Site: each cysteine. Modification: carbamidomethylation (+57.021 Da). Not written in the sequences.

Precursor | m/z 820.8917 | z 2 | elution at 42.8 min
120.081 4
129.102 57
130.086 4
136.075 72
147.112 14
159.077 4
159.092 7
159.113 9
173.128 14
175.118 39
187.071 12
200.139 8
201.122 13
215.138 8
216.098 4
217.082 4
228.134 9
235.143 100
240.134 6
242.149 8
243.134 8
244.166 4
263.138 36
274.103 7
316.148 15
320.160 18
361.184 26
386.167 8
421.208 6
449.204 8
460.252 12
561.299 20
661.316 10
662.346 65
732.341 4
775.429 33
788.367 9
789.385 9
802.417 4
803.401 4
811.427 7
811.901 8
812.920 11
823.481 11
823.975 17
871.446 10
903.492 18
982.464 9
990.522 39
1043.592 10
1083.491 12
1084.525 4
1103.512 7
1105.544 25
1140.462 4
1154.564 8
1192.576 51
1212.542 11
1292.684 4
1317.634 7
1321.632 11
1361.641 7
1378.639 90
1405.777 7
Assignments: 235.143 (a2+) | 1378.639 (y13+) | 136.075 (imm. Y) | 662.346 (y6+) | 1192.576 (y11+) | 175.118 (y1+) | 990.522 (y9+) | 263.138 (b2+) | 775.429 (y7+) | 361.184 (y3+) | 1105.544 (y10+) | 561.299 (y5+) | 903.492 (y8+) | 320.160 (b3+) | 173.128 (internal TV-CO) | 201.122 (internal TV) | 460.252 (y4+) | 187.071 (internal GE) | 1321.632 (y12+) | 661.316 (y12++) | 215.138 (internal IT) | 449.204 (b4+) | 242.149 (internal QI) | 274.103 (internal GES) | 421.208 (a4+) | 216.098 (internal SQ) | 217.082 (internal ES) | 159.077 (internal GE-CO)
Leading candidate: YVGESDSQITTVADR (prob. 99%)
Elemental formula: C68H109N19O28
Share of listed intensity explained: 69%
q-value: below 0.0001
Order not fixed by the main ion series: Y1-V2, A13-D14

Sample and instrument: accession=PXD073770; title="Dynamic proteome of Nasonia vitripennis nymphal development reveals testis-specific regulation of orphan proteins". The sample originates from Nasonia vitripennis. Protease used: trypsin. Instrument | Q Exactive HF.